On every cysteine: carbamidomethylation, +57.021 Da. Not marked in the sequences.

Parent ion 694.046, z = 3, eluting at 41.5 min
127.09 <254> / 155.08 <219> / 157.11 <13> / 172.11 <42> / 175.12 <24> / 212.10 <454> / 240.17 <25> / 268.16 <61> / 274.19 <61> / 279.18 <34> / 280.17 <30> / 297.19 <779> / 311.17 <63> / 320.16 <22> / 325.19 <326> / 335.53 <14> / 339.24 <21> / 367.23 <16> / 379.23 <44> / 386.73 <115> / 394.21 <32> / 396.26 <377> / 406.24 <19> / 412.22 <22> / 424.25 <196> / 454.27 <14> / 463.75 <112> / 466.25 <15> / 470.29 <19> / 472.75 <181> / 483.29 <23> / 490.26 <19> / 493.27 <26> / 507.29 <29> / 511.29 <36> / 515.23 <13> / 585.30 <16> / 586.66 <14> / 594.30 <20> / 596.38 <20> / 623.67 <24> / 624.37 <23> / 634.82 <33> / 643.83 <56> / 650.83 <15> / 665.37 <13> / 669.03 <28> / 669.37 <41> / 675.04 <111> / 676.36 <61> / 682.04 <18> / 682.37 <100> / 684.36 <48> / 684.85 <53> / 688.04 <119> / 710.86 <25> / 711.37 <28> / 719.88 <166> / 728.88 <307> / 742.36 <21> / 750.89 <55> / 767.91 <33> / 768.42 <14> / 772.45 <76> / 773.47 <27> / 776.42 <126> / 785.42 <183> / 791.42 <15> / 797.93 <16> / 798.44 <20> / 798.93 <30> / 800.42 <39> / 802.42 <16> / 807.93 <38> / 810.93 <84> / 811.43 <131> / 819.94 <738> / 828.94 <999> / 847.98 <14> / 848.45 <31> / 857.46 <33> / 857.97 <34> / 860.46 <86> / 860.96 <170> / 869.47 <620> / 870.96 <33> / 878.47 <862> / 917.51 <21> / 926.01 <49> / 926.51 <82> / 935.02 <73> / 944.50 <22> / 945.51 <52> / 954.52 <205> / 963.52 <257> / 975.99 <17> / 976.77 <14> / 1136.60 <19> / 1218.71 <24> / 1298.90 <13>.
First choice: GPGLVSIAVVQDGDGRREVR [almost certain, 99%]
Mods: none | Elemental formula: C87H150N30O29 | Calculated monoisotopic mass: 2079.1185 Da | Intensity explained: 82% | Bonds covered: 14 of 19 | Source protein: Band 4.1-like protein 2 (EPB41L2, O43491) | Protein positions: 578-597 | Taxon: Homo sapiens | Neutral mass: 2079.116 Da | Stretches of unproven order: A8-V9, Q11-D12, G13-D14, G15-R16, R17-E18
Ion assignments: 127.09 = a2, 155.08 = b2, 157.11 = y1-H2O, 175.12 = y1, 212.10 = b3, 268.16 = internal PGL, 274.19 = y2, 280.17 = y4^2, 297.19 = a4, 325.19 = b4, 367.23 = internal PGLV, 386.73 = y6^2, 396.26 = a5, 406.24 = b5-H2O, 424.25 = b5, 463.75 = y8-H2O^2, 472.75 = y8^2, 483.29 = a6, 493.27 = b6-H2O, 511.29 = b6, 594.30 = y10^2, 624.37 = b7, 634.82 = y11-H2O^2, 643.83 = y11^2, 675.04 = y19^3, 684.36 = y12-H2O^2, 684.85 = y12-NH3^2, 688.04 = parent-H2O^3, 719.88 = y13-H2O^2, 728.88 = y13^2, 772.45 = y6, 776.42 = y14-H2O^2, 785.42 = y14^2, 819.94 = y15-H2O^2, 828.94 = y15^2, 869.47 = y7-H2O, 878.47 = y16^2, 926.01 = y17-H2O^2, 926.51 = y17-H2O^2 M+1, 935.02 = y17^2, 944.50 = y8, 954.52 = y18-H2O^2, 963.52 = y18^2

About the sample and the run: This one is from Homo sapiens. Tandem mass spectra were obtained by HCD.